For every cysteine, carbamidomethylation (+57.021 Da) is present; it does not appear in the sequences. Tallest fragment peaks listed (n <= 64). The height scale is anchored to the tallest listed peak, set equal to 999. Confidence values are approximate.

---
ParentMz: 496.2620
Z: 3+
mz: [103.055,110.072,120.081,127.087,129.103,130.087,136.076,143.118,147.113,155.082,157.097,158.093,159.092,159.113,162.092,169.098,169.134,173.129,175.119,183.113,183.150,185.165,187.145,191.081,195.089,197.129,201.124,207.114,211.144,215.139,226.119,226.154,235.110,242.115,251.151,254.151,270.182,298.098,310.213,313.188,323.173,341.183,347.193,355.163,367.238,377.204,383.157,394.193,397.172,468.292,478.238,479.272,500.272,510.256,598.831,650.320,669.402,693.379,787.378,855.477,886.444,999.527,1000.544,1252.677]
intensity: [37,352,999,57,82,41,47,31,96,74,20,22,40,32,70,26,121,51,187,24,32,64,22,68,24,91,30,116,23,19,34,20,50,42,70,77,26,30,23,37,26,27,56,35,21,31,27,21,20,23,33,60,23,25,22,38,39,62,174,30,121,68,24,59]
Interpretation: FSGPVLVHCLTEK
Reliability: confident, 99%
Modified residues: only the fixed ones | Chemical formula: C67H107N17O19S | Monoisotopic mass: 1485.7650 Da | Precursor error: -0.5 ppm | Order not fixed by the main ion series: F1-S2, G3-V5, C9-L10, T11-E12
Labelled peaks:
147.113,y1
377.204,y3
650.320,y5
787.378,y6
394.193,y6++
886.444,y7
999.527,y8
500.272,y8++
1252.677,y11
235.110,b2
129.103,y1-H2O
130.087,y1-NH3
207.114,a2
127.087,int(GP-CO)
155.082,int(GP)
169.134,int(PV-CO)
187.145,int(LT-CO)
197.129,int(PV)
215.139,int(LT)
242.115,int(SGP)
254.151,int(GPV)
298.098,int(HC)
310.213,int(PVL)
341.183,int(SGPV)
367.238,int(GPVL)
110.072,H immonium
120.081,F immonium

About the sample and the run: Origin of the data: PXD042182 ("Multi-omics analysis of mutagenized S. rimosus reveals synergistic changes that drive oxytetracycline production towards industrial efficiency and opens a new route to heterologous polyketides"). This sample is of Streptomyces rimosus subsp. rimosus origin. Conditions of this sample: material: cells. The digest was prepared with trypsin. The measurements were made on Q Exactive HF. These are deconvoluted peaks, so an ion of higher charge, the precursor included, can appear at its 1+ m/z.